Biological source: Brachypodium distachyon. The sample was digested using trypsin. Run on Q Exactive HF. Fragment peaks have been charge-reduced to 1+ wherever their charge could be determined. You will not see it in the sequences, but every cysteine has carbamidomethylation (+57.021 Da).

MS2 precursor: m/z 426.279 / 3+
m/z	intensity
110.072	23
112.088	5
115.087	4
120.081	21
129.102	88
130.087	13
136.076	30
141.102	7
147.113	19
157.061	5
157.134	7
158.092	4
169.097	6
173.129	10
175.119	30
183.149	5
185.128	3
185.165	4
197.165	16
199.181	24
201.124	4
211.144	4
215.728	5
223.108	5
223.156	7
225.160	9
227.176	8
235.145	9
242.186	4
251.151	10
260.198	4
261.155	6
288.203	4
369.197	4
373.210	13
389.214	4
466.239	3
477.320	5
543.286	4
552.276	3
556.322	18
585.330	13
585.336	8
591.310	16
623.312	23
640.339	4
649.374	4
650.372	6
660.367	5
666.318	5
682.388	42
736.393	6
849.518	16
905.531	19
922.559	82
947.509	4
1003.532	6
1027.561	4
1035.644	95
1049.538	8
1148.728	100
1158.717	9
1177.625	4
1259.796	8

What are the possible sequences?
KLLPLRPGVQR, probability 99%

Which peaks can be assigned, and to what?
112.088 imm R-NH3 | 158.092 y1-NH3 | 175.119 y1 | 225.160 b2-NH3 | 242.186 b2 | 556.322 y5 | 905.531 y8-NH3 | 922.559 y8 | 1035.644 y9 | 1148.728 y10